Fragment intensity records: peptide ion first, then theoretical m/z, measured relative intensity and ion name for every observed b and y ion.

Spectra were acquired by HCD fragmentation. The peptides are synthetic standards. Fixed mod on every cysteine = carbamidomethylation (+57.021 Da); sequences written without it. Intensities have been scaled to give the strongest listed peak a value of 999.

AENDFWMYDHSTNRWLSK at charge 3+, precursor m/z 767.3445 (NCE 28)
862.4041/999 = y13++
1050.4733/919 = y16++
769.3644/719 = y12++
935.9383/539 = y14++
201.0870/480 = b2
993.4518/380 = y15++
703.8442/300 = y11++
564.7991/180 = y9++
430.1569/150 = b4
1128.5908/140 = y9
622.3126/90 = y10++
991.5320/90 = y8
234.1448/80 = y2
315.1299/80 = b3
1243.6178/70 = y10
577.2253/60 = b5
1033.9443/50 = b16++
763.3046/40 = b6
1114.9945/40 = y17++
147.1128/30 = y1
1077.4603/30 = b17++
1406.6812/30 = y11
533.3082/20 = y4
904.4999/20 = y7
347.2289/10 = y3
496.2696/10 = y8++

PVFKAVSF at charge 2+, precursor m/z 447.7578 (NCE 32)
166.0863/999 = y1
253.1183/579 = y2
698.3872/450 = y6
197.1284/390 = b2
543.3289/250 = b5
797.4556/180 = y7
551.3188/140 = y5
472.2918/130 = b4
642.3973/130 = b6
344.1969/110 = b3

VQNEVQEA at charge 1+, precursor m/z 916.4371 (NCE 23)
570.2882/999 = b5
827.3893/889 = b7
471.2198/739 = b4
698.3468/659 = b6
347.1561/280 = y3
689.3101/280 = y6
228.1343/180 = b2
446.2245/100 = y4
342.1772/90 = b3
575.2672/60 = y5

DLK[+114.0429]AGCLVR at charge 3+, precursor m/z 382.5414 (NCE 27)
604.3235/999 = y5
675.3607/759 = y6
387.2714/739 = y3
471.2562/629 = b3
274.1874/519 = y2
459.2529/460 = y7++
547.3021/420 = y4
175.1190/320 = y1
229.1183/170 = b2
274.1547/110 = y4++
236.1317/60 = b3++
542.2933/60 = b4
338.1840/40 = y6++
194.1394/30 = y3++
515.7949/30 = y8++
599.3148/30 = b5
759.3454/30 = b6
302.6654/20 = y5++
271.6503/10 = b4++

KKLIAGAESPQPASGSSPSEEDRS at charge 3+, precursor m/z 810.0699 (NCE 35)
1137.4655/999 = y11
819.3479/979 = y7
1305.5553/759 = y13
129.1022/749 = b2++
1050.4335/619 = y10
898.5356/539 = b9
653.2813/500 = y13++
1123.6470/480 = b11
722.2952/440 = y6
906.3799/400 = y8
809.3530/380 = y16++
993.4120/340 = y9
262.1510/310 = y2
1208.5026/290 = y12
377.1779/240 = y3
811.5036/230 = b8
410.1776/190 = y7++
682.4610/180 = b7
483.3653/160 = b4
506.2205/160 = y4
554.4025/160 = b5
257.1972/140 = b2
635.2631/140 = y5
562.3271/130 = b11++
498.2979/120 = b10++
242.1863/110 = b4++
370.2813/110 = b3
449.7715/110 = b9++
995.5884/100 = b10
106.0499/50 = y1

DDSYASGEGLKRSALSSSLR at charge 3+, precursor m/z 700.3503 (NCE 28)
809.9472/999 = y16++
774.4286/819 = y15++
730.9126/350 = y14++
891.4789/250 = y17++
318.0932/210 = b3
934.9949/170 = y18++
231.0612/160 = b2
637.8806/150 = y12++
702.4019/70 = y13++
552.1936/50 = b5
481.1565/40 = b4
488.7803/20 = y9++
549.2991/20 = y5
552.8278/20 = y10++
820.4523/20 = y8

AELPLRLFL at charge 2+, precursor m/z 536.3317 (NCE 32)
758.4923/999 = y6
201.0870/490 = b2
379.7498/310 = y6++
871.5764/180 = y7
661.4396/90 = y5
548.3555/40 = y4
132.1019/30 = y1
314.1711/30 = b3
436.2918/30 = y7++
680.4090/30 = b6
793.4930/30 = b7
279.1703/20 = y2
940.5615/20 = b8

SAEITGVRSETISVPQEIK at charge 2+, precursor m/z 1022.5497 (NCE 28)
614.3508/999 = y5
1430.7485/599 = b14
260.1969/150 = y2
1244.6481/110 = b12
800.4512/100 = y7
389.2395/70 = y3
147.1128/60 = y1
878.9938/60 = y16++
1030.5164/60 = b10
713.4192/50 = y6
288.1190/40 = b3
892.9549/40 = b17++
1331.6802/40 = b13
814.4418/30 = b8
1784.9025/30 = b17
771.9279/20 = y14++
1386.7587/20 = y12
913.5353/10 = y8
949.4969/10 = b18++
1131.5641/10 = b11
1655.8599/10 = b16

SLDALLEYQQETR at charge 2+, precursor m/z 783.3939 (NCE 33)
1066.5164/999 = y8
953.4323/879 = y7
316.1503/849 = b3
824.3897/599 = y6
387.1874/559 = b4
201.1234/360 = b2
1179.6005/270 = y9
661.3264/220 = y5
276.1666/210 = y2
500.2715/180 = b5
533.2678/160 = y4
1365.6644/160 = y11
175.1190/110 = y1
1250.6376/110 = y10
405.2092/90 = y3
613.3555/30 = b6
742.3981/10 = b7

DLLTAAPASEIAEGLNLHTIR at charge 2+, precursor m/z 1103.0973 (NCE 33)
229.1183/999 = b2
810.9388/959 = y15++
1123.6218/920 = y10
923.5421/907 = y8
175.1190/552 = y1
342.2024/526 = b3
1052.5847/486 = y9
1236.7059/460 = y11
1620.8704/447 = y15
585.3243/434 = b6
443.2500/394 = b4
514.2871/368 = b5
526.3096/329 = y4
753.4366/302 = y6
389.2507/250 = y3
846.4574/250 = y16++
288.2030/223 = y2
1016.0415/210 = b20++
1365.7485/210 = y12
639.3937/171 = y5
1452.7805/145 = y13
726.8939/131 = y13++
866.5207/92 = y7

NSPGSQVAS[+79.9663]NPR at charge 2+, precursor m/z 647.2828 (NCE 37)
272.1717/999 = y2
386.2146/559 = y3
546.7453/559 = y10++
202.0822/500 = b2
175.1190/490 = y1
723.3185/340 = y6
1092.4834/240 = y10
624.2501/230 = y5
299.1350/180 = b3
553.2130/180 = y4
938.4091/160 = y8

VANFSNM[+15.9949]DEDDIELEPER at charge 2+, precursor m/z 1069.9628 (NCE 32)
401.2143/999 = y3
530.2569/310 = y4
772.3835/270 = y6
285.1557/250 = b3
643.3409/220 = y5
1359.5911/190 = y11
175.1190/180 = y1
1000.4946/140 = y8
1115.5215/140 = y9
885.4677/130 = y7
1244.5641/110 = y10
1707.7014/90 = y14
171.1128/80 = b2
1620.6694/70 = y13
432.2242/50 = b4
1506.6265/50 = y12
519.2562/20 = b5
1254.4579/20 = b11

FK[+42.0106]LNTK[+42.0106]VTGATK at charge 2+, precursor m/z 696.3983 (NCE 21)
1074.6154/999 = y10
318.1812/789 = b2
961.5313/480 = y9
431.2653/280 = b3
477.2667/180 = y5
847.4883/150 = y8
622.8641/120 = y11++
746.4407/110 = y7
376.2191/100 = y4
576.3351/100 = y6
248.1605/90 = y2
915.5298/70 = b7
1144.6361/70 = b10
545.3082/60 = b4
147.1128/50 = y1
816.4614/50 = b6
537.8113/40 = y10++
646.3559/40 = b5
1016.5775/40 = b8
1245.6837/20 = b11